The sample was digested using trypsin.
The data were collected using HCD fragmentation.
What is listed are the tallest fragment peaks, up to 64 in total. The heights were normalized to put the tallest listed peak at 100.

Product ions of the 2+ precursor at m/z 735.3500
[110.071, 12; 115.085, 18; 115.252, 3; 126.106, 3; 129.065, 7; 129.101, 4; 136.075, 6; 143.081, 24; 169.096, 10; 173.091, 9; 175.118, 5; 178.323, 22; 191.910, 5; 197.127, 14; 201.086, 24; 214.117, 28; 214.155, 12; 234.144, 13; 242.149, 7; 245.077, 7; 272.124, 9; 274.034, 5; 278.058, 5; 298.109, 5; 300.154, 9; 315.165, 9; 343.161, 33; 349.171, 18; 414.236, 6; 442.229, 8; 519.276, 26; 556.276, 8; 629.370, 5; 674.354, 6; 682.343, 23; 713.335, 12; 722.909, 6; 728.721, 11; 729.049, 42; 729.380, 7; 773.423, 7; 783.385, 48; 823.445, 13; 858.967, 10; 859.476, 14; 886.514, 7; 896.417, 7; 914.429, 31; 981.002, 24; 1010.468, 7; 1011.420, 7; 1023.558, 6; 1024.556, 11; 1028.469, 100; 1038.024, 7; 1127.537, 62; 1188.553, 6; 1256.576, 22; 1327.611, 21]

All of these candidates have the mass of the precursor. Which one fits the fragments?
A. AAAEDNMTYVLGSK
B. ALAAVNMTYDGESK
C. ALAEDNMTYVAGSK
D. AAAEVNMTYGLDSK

The answer is D. b and y ions matched: 7 for A, 1 for B, 1 for C and 15 for D.

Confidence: 99%
Annotated peaks:
234.144: y2
349.171: y3
519.276: y5
682.343: y6
783.385: y7
914.429: y8
1028.469: y9
1127.537: y10
1256.576: y11
1327.611: y12
143.081: b2
214.117: b3
343.161: b4
442.229: b5
556.276: b6
129.101: y1-H2O
896.417: y8-H2O
1010.468: y9-H2O
115.085: a2
315.165: a4
414.236: a5
173.091: internal-AE-CO
201.086: internal-AE
272.124: internal-AAE
300.154: internal-AEV
136.075: imm(Y)